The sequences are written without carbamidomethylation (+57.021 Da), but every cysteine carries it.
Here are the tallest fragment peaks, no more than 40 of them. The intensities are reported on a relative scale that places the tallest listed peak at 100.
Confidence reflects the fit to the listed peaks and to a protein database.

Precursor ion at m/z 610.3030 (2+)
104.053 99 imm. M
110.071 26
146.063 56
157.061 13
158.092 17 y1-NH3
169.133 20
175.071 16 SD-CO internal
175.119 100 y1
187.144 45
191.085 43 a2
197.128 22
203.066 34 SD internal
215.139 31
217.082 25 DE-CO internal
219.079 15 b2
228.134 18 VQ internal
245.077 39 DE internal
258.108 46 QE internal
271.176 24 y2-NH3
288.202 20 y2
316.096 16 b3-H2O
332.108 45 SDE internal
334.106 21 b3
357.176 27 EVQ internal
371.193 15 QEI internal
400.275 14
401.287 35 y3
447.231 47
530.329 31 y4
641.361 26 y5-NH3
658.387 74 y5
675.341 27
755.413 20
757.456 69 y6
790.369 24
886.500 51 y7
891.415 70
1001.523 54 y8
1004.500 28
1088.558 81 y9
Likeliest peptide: MSDEVQEIIR (near certain)
Precursor mass error: +0.0 ppm
Intensity explained: 70%
Backbone bonds with an ion: 9 of 9
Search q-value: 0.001
Precursor neutral mass: 1218.591 Da

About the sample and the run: Sample from Mytilus galloprovincialis. Proteolysis: trypsin. For these measurements the instrument was LTQ Orbitrap Elite.